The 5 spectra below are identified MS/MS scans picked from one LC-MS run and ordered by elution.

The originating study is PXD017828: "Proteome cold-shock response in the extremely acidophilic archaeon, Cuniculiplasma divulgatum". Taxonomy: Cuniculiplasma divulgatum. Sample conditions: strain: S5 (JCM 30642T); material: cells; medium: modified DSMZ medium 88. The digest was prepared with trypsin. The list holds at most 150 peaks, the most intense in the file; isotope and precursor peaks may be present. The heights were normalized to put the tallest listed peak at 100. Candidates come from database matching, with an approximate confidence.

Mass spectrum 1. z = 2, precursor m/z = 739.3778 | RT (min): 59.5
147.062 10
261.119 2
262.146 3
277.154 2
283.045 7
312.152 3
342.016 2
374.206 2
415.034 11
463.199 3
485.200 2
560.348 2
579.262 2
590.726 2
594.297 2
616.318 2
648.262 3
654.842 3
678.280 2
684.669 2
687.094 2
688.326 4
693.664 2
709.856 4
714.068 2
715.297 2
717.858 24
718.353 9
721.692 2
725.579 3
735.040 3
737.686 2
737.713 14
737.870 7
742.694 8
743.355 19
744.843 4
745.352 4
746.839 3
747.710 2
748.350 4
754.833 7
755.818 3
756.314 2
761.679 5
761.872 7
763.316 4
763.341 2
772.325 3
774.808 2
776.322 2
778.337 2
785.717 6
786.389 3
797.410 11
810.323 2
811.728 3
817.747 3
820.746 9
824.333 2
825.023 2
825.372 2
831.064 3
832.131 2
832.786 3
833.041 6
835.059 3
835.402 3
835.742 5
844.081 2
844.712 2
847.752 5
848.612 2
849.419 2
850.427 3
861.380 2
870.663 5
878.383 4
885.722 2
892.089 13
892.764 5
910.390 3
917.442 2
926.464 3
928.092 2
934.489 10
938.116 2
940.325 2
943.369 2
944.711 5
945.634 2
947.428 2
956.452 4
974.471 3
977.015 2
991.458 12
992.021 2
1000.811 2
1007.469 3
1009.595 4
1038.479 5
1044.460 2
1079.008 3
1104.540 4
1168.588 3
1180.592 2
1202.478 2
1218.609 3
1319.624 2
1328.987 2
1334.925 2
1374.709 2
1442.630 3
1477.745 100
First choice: YPIIIDEC[Carbamidomethyl]LGER (90%)
Chemical formula: C65H104N16O21S
Calculated monoisotopic mass: 1476.7283 Da
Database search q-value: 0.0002
Order taken from the database: Y1-P2, E7-R12
Assigned peaks: {"261.12": "b2", "374.21": "b3", "763.34": "y6", "878.38": "y7", "991.46": "y8", "1104.54": "y9", "1477.75": "parent"}

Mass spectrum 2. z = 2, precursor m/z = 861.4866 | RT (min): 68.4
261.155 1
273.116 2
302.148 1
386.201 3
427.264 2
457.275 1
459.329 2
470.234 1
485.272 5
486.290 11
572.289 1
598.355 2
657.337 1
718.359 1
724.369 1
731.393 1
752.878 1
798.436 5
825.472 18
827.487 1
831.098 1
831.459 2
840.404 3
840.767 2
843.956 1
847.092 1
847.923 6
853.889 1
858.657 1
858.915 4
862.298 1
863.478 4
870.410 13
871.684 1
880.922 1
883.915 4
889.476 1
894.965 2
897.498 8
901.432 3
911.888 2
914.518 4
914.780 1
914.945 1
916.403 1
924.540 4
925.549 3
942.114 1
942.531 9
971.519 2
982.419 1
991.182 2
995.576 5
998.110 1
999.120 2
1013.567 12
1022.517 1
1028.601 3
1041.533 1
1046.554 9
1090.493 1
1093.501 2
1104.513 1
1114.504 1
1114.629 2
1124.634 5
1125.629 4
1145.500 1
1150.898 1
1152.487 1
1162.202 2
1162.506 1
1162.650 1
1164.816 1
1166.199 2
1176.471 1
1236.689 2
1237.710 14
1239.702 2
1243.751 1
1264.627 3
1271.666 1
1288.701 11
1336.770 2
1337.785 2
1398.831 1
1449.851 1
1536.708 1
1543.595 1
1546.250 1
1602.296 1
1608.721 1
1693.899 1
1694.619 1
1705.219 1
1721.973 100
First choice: GSQLVIEAVPEIPELK (99%)
Chemical formula: C78H132N18O25
Calculated monoisotopic mass: 1720.9611 Da
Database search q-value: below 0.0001
Order taken from the database: G1-Q3, P10-I12, P13-K16
Assigned peaks: {"273.12": "b3", "386.20": "b4", "457.28": "a5", "485.27": "b5", "486.29": "y4", "598.36": "b6", "798.44": "b8", "825.47": "y7", "897.50": "b9", "924.54": "y8", "925.55": "y8 isotope", "995.58": "y9", "1124.63": "y10", "1125.63": "y10 isotope", "1236.69": "b12", "1237.71": "y11", "1336.77": "y12", "1449.85": "y13", "1721.97": "parent"}

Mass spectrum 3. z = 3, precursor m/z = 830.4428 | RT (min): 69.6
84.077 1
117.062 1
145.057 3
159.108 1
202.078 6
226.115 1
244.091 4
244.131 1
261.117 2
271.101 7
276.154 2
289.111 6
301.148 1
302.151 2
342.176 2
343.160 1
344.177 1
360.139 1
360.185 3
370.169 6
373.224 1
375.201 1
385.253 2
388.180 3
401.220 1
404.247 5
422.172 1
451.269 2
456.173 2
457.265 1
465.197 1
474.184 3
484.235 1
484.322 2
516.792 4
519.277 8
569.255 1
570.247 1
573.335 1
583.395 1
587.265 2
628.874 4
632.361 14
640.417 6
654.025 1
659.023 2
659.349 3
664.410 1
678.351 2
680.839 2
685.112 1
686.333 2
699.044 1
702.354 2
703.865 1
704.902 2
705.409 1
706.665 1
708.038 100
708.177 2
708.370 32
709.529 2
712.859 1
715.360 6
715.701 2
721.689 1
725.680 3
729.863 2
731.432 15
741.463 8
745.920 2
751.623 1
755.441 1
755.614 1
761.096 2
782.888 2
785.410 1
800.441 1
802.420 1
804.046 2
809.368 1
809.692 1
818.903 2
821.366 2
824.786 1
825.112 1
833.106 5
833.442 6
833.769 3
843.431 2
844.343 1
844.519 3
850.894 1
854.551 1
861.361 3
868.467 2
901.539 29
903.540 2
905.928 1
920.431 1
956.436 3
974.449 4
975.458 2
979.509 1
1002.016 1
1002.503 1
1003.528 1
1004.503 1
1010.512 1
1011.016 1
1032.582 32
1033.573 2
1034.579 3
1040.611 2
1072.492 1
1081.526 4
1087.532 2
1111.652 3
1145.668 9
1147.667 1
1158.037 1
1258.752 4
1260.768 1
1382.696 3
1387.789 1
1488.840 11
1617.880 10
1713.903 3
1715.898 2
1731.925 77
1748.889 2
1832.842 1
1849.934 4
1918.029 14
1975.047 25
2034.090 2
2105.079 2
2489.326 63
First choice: LNNIDREPEPSIADALTGVVPLR (90%)
Chemical formula: C108H181N31O36
Calculated monoisotopic mass: 2488.3286 Da
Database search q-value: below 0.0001
Order taken from the database: L1-N3, I4-E9, P10-I12, P21-R23
Assigned peaks: {"342.18": "b3", "385.25": "y3", "484.32": "y4", "583.40": "y5", "640.42": "y6", "680.84": "b12-H2O^2+", "704.90": "y14^2+", "705.41": "y14^2+ isotope", "741.46": "y7", "782.89": "b14^2+", "824.79": "parent-NH3^3+", "854.55": "y8", "1003.53": "b19^2+", "1040.61": "y10", "1081.53": "b9", "1111.65": "y11", "1617.88": "y16-NH3", "1748.89": "b16", "1849.93": "b17", "2105.08": "b20", "2489.33": "parent"}

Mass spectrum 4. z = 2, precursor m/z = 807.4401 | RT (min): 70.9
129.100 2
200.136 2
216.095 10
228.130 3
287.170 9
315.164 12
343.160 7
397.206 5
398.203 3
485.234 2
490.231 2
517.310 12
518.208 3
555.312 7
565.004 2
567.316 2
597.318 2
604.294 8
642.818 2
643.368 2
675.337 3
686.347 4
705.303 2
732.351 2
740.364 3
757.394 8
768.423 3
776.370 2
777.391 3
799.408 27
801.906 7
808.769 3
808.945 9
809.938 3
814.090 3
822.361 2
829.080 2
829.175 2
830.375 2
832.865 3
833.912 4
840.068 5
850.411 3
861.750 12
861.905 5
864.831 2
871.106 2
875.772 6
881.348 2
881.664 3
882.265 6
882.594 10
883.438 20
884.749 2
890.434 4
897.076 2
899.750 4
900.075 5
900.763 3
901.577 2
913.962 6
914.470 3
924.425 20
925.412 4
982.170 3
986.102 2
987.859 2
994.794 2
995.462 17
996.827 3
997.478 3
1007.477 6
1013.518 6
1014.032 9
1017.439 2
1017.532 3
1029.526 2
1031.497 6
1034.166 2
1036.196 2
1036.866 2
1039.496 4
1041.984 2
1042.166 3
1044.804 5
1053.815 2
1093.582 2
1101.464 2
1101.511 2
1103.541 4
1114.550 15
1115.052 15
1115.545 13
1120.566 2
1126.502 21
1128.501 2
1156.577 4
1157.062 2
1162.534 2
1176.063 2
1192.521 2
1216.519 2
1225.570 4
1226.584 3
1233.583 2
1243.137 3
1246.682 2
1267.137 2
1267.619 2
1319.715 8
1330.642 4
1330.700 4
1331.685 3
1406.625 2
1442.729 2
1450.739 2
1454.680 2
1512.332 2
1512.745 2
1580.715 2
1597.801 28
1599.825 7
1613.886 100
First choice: LGLPLIEISTSPDMK (90%)
Chemical formula: C72H124N16O23S
Calculated monoisotopic mass: 1612.8746 Da
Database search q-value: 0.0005
Order taken from the database: L1-L3, P4-L5, E7-S11, P12-K15
Assigned peaks: {"490.23": "y4", "1007.48": "y9", "1103.54": "y10-NH3", "1120.57": "y10", "1330.70": "y12", "1613.89": "parent"}

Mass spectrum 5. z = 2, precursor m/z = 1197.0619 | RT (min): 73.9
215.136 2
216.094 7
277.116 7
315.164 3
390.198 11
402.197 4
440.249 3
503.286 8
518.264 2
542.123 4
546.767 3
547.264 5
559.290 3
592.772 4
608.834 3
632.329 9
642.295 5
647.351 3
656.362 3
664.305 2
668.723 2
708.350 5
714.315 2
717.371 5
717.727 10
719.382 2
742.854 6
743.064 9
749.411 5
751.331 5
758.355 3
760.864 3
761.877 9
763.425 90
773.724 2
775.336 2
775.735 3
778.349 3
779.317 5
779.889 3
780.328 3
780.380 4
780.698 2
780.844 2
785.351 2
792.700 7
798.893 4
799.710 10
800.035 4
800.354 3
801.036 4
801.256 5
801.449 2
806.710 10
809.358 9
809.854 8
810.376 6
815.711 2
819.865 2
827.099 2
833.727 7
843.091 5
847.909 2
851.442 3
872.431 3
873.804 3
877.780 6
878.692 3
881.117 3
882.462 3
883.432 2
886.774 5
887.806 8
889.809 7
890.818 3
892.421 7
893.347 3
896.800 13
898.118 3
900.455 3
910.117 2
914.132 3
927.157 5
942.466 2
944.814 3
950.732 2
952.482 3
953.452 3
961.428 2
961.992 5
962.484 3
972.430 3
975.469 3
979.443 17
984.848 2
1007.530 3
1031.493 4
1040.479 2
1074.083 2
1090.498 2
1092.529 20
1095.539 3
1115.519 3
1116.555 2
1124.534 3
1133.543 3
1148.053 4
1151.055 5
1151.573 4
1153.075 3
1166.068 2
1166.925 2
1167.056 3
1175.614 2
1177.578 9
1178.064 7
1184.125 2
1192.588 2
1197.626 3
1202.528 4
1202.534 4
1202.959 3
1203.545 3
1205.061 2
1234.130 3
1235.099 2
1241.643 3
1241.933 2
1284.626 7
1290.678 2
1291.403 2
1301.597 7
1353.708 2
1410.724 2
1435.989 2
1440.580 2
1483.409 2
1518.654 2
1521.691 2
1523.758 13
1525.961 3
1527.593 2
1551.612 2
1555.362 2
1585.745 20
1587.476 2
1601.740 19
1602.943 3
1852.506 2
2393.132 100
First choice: SQVSPMELENSVLSIDQEMEK (90%)
Chemical formula: C99H165N25O39S2
Calculated monoisotopic mass: 2392.1138 Da
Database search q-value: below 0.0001
Order taken from the database: S1-Q2, P5-L8, E9-N10, Q17-K21
Assigned peaks: {"216.09": "b2", "315.16": "b3", "402.20": "b4", "664.31": "y5", "779.32": "y6", "872.43": "b8", "892.42": "y7", "961.43": "y8-H2O", "979.44": "y8", "1092.53": "y9", "1115.52": "b10", "1202.53": "b11", "1203.55": "b11 isotope", "1301.60": "b12", "1521.69": "y13", "2393.13": "parent"}